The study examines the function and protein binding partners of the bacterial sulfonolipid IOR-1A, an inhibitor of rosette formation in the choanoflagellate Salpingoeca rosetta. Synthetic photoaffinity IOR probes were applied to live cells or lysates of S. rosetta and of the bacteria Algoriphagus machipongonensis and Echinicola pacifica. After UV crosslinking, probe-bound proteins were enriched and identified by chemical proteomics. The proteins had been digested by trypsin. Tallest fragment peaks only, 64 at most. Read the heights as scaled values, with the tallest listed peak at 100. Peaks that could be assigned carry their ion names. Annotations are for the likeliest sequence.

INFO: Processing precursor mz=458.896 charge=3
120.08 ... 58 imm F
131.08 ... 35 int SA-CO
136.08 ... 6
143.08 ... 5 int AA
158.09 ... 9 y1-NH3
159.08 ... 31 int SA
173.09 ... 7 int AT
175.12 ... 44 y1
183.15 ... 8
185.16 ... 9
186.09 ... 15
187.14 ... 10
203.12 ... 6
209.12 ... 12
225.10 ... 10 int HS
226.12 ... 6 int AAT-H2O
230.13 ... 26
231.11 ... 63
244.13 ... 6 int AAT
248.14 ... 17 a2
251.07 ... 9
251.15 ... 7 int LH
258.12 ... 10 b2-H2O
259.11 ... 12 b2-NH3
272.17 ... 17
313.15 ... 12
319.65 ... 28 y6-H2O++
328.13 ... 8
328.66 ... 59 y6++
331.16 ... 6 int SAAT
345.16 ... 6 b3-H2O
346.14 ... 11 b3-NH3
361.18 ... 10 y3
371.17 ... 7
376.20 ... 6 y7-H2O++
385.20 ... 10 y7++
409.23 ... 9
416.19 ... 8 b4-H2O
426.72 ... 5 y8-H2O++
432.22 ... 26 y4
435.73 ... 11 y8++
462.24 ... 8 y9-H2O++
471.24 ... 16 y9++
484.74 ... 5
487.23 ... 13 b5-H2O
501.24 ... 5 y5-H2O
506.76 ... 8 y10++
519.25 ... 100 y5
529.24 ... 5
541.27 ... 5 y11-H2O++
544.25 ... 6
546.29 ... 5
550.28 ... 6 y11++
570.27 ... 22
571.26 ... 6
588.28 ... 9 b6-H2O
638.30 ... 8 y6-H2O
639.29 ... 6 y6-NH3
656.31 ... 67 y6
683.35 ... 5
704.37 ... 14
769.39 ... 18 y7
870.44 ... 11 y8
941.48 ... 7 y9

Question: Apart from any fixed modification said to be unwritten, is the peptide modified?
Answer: No.

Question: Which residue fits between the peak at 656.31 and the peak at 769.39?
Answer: Subtraction gives 113.08, which matches the residue mass of leucine or isoleucine (L/I) (113.08).

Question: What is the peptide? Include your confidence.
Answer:
  QFSAATLHSAGER 0.99